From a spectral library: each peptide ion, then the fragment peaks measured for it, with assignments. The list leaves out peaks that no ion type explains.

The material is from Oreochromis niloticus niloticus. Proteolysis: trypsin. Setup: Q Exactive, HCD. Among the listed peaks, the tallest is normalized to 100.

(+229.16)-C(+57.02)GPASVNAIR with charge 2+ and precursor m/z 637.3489
peak 112.088 5.90 immonium R-NH3;
peak 133.043 4.58 immonium C(cam);
peak 157.109 2.91 y1-H2O;
peak 158.093 13.09 y1-NH3;
peak 175.119 76.42 y1;
peak 230.171 100.00 intact tag;
peak 271.176 5.58 y2-NH3;
peak 362.207 22.77 a1;
peak 390.202 15.12 b1;
peak 447.224 4.84 b2;
peak 615.314 11.74 b4;
peak 628.344 6.15 precursor-H2O²⁺;
peak 684.332 6.17 b5-H2O;
peak 702.346 20.11 b5;
peak 801.409 4.62 b6;
peak 827.473 12.57 y8;
peak 884.495 17.22 y9;
peak 915.454 13.04 b7;
peak 986.493 12.18 b8
Confidence: 99%

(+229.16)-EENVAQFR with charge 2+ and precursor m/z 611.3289
peak 101.071 29.46 immonium Q;
peak 102.056 7.79 immonium E;
peak 112.087 14.43 immonium R-NH3;
peak 120.081 26.87 immonium F;
peak 158.093 15.61 y1-NH3;
peak 175.119 53.87 y1;
peak 230.171 100.00 intact tag;
peak 305.162 9.74 y2-NH3;
peak 322.188 2.75 y2;
peak 331.219 3.91 a1;
peak 359.213 8.83 b1;
peak 433.220 2.86 y3-NH3;
peak 488.258 7.96 b2;
peak 574.302 2.75 a3;
peak 602.301 22.83 b3;
peak 701.369 24.17 b4;
peak 734.397 10.72 y6;
peak 772.406 19.97 b5;
peak 863.435 9.91 y7;
peak 900.463 9.33 b6
Confidence: 99%

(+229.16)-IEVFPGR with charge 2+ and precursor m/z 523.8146
peak 102.056 8.37 immonium E;
peak 112.087 12.54 immonium R-NH3;
peak 120.081 45.81 immonium F;
peak 157.108 2.07 y1-H2O;
peak 158.093 13.59 y1-NH3;
peak 175.119 37.75 y1;
peak 215.114 6.52 y2-NH3;
peak 230.171 100.00 intact tag;
peak 232.141 2.52 y2;
peak 312.167 34.38 y3-NH3;
peak 315.261 14.65 a1;
peak 329.194 13.02 y3;
peak 343.255 16.03 b1;
peak 444.303 5.70 a2;
peak 459.235 2.96 y4-NH3;
peak 472.299 30.94 b2;
peak 476.264 5.81 y4;
peak 543.372 7.75 a3;
peak 571.368 34.31 b3;
peak 575.331 11.48 y5;
peak 690.442 6.81 a4;
peak 704.372 13.84 y6;
peak 718.438 29.59 b4
Confidence: 99%

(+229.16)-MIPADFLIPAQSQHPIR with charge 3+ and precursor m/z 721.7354
peak 101.071 6.46 immonium Q;
peak 104.053 4.73 immonium M;
peak 110.071 19.85 immonium H;
peak 120.081 100.00 immonium F;
peak 141.102 9.05 int. PA-CO;
peak 158.092 2.18 y1-NH3;
peak 169.097 7.65 int. PA;
peak 175.119 10.06 y1;
peak 183.149 2.92 int. IP-CO;
peak 200.103 3.12 int. AQ;
peak 211.144 2.42 int. IP;
peak 216.097 2.00 int. QS;
peak 230.170 36.16 intact tag;
peak 235.119 1.87 int. HP;
peak 284.124 11.34 int. PAD;
peak 297.155 5.05 int. PAQ;
peak 333.215 3.12 a1;
peak 361.210 16.66 b1;
peak 368.229 2.89 y3-NH3;
peak 385.255 12.48 y3;
peak 424.229 2.41 y7-H2O²⁺;
peak 424.724 2.15 y7-NH3²⁺;
peak 431.193 2.35 int. PADF;
peak 446.301 4.62 a2;
peak 468.754 1.90 y8²⁺;
peak 474.295 37.06 b2;
peak 512.247 2.30 int. PAQSQ;
peak 517.280 12.57 y9²⁺;
peak 522.314 6.76 y4;
peak 642.383 3.12 b4;
peak 649.305 8.75 int. PAQSQH;
peak 650.368 3.11 y5;
peak 737.405 8.59 y6;
peak 757.411 66.36 b5;
peak 848.441 1.91 y7-NH3;
peak 865.462 7.01 y7;
peak 876.480 3.65 a6;
peak 904.479 37.11 b6;
peak 936.500 7.31 y8;
peak 989.569 3.10 a7;
peak 1015.542 1.91 y9-H2O;
peak 1016.525 5.51 y9-NH3;
peak 1017.563 18.10 b7;
peak 1033.553 71.19 y9;
peak 1130.649 3.41 b8;
peak 1146.639 4.55 y10
Confidence: 99%

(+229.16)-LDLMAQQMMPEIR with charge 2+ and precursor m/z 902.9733
peak 101.071 17.14 immonium Q;
peak 104.053 17.60 immonium M;
peak 112.088 3.37 immonium R-NH3;
peak 157.109 4.25 y1-H2O;
peak 158.093 5.18 y1-NH3;
peak 175.119 60.03 y1;
peak 200.104 3.76 int. AQ;
peak 227.103 31.51 int. PE;
peak 229.119 10.10 int. DL;
peak 230.171 98.07 intact tag;
peak 257.126 4.04 int. QQ;
peak 271.177 11.67 y2-NH3;
peak 288.203 66.20 y2;
peak 315.260 25.51 a1;
peak 343.255 35.44 b1;
peak 360.160 4.51 int. DLM;
peak 458.282 100.00 b2;
peak 497.273 25.24 y4-NH3;
peak 514.301 20.95 y4;
peak 571.367 30.88 b3;
peak 628.314 4.51 y5-NH3;
peak 645.340 12.49 y5;
peak 674.411 5.39 a4;
peak 702.409 34.14 b4;
peak 773.446 20.21 b5;
peak 776.383 3.64 y6;
peak 894.460 4.08 precursor-NH3²⁺;
peak 1029.561 22.81 b7;
peak 1032.498 11.98 y8;
peak 1103.537 19.73 y9;
peak 1160.604 15.57 b8;
peak 1234.586 16.82 y10;
peak 1291.641 16.71 b9;
peak 1347.663 28.59 y11;
peak 1462.684 18.07 y12;
peak 1517.735 4.07 b11
Confidence: 99%

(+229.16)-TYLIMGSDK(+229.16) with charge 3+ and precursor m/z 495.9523
peak 104.053 66.26 immonium M;
peak 117.066 5.62 int. GS-CO;
peak 136.076 3.69 immonium Y;
peak 145.061 4.96 int. GS;
peak 161.075 3.16 int. MG-CO;
peak 175.072 2.14 int. SD-CO;
peak 185.056 1.55 int. SD-H2O;
peak 189.070 6.40 int. MG;
peak 203.067 3.13 int. SD;
peak 230.171 36.16 intact tag;
peak 276.102 1.49 int. MGS;
peak 289.671 2.32 y3²⁺;
peak 303.223 3.99 a1;
peak 309.177 5.84 y4-H2O²⁺;
peak 331.219 21.07 b1;
peak 376.276 55.37 y1;
peak 466.287 8.75 a2;
peak 476.272 4.54 b2-H2O;
peak 491.304 24.72 y2;
peak 494.282 65.62 b2;
peak 560.330 1.70 y3-H2O;
peak 578.336 16.89 y3;
peak 579.375 17.20 a3;
peak 589.355 1.41 b3-H2O;
peak 607.367 100.00 b3;
peak 617.347 7.79 y4-H2O;
peak 635.358 54.44 y4;
peak 692.456 6.50 a4;
peak 720.451 40.94 b4;
peak 748.387 2.90 y5-H2O;
peak 766.399 18.37 y5;
peak 851.496 1.63 b5;
peak 908.513 1.09 b6
Confidence: 99%